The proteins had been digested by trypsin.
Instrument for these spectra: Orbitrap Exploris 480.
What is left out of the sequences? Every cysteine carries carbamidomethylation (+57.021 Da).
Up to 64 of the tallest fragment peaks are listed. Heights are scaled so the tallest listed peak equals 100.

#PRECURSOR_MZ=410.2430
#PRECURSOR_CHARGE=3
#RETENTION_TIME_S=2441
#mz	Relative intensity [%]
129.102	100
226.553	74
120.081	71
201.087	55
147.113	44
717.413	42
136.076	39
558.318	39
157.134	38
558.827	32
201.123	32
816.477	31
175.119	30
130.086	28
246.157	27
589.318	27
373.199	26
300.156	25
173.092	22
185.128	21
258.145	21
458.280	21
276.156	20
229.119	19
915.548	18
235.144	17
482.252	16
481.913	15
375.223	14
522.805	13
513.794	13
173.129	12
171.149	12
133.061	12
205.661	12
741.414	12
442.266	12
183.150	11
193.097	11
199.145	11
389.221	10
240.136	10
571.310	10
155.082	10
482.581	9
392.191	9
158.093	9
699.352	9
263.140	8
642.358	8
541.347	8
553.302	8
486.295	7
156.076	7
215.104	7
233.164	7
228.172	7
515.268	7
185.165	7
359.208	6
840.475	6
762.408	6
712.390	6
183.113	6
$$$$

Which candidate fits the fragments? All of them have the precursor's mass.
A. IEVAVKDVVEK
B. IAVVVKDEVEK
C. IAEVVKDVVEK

C, namely IAEVVKDVVEK.

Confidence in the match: firm
Fragment matches:
- 129.102: y1-18
- 130.086: y1-17
- 147.113: y1
- 157.134: a2
- 185.128: b2
- 258.145: y2-18
- 276.156: y2
- 300.156: internal-AEV
- 359.208: y6^2
- 375.223: y3
- 442.266: internal-VVKD
- 458.280: y8^2
- 513.794: y9-18^2
- 522.805: y9^2
- 558.318: y10^2
- 571.310: y5-18
- 589.318: y5
- 717.413: y6
- 816.477: y7
- 915.548: y8